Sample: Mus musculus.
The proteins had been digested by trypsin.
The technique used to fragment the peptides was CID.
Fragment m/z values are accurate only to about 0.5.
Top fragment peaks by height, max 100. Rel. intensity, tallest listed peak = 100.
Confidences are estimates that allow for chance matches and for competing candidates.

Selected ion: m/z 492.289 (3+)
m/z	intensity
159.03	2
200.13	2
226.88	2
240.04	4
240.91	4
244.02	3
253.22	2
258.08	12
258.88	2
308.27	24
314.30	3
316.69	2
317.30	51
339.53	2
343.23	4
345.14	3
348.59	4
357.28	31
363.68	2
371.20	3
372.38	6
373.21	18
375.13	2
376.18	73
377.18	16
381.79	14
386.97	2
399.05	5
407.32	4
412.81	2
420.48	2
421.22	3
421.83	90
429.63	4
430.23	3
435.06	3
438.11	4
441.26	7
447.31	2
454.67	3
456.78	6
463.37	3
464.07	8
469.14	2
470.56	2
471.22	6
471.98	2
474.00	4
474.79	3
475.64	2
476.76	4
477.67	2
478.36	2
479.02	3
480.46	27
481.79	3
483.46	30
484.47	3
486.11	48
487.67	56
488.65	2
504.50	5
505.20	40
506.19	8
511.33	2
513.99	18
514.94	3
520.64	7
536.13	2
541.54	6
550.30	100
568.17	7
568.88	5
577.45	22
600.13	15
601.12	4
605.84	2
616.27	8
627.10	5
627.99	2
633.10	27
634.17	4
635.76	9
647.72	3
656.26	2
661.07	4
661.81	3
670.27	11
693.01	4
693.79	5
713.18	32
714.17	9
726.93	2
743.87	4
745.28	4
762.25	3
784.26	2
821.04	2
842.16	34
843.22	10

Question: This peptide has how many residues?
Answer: 8 residues in total.

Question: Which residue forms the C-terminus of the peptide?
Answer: K (lysine).

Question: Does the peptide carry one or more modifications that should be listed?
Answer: Yes. To be listed: a TMT 6/10/11-plex tag on the N-terminus and a TMT 6/10/11-plex tag on K8.

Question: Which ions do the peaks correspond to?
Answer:
376.18 y1
505.20 y2
633.10 y3
317.30 y3^2+
762.25 y4
381.79 y4^2+
471.22 b2
600.13 b3
713.18 b4
357.28 b4^2+
842.16 b5
421.83 b5^2+
550.30 b7^2+
377.18 y1 iso1
506.19 y2 iso1
601.12 b3 iso1
634.17 y3 iso1
714.17 b4 iso1
843.22 b5 iso1

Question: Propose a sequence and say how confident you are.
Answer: (+229.16)-LQELEQEK(+229.16) (0.99)

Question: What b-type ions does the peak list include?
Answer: b2, b3, b4, b5 and b7.

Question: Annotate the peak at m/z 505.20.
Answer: m/z 505.20 is assigned as y2, that is, the last 2 residues (EK), charge 1+.